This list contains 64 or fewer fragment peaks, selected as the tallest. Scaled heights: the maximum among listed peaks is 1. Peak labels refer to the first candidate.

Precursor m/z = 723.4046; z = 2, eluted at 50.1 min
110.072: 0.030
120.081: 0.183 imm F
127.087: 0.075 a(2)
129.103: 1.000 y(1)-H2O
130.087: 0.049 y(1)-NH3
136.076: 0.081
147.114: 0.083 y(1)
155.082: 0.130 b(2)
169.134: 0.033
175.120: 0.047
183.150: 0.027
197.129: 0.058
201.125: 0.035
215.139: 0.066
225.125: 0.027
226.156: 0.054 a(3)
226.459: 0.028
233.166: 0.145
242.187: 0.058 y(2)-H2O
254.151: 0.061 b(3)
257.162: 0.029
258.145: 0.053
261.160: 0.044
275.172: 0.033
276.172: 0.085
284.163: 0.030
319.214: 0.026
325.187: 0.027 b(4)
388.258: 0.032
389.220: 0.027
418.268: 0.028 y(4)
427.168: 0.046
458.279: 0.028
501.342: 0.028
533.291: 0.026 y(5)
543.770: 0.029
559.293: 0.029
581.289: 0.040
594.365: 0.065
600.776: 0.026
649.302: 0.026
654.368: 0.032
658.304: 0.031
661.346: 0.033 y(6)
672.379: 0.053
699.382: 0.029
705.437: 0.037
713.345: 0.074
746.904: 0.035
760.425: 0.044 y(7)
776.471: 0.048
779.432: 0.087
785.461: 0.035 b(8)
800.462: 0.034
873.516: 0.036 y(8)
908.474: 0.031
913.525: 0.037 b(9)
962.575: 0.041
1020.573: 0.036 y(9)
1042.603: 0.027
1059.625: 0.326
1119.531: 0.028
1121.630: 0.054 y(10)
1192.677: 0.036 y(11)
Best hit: GPVATFIVQN(deam)GTLK
Confidence: confident, 99%
Mass error: +1.4 ppm
Explained intensity: 49%
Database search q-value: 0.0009

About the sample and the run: The proteins were cleaved with trypsin. Precursor fragmentation: HCD.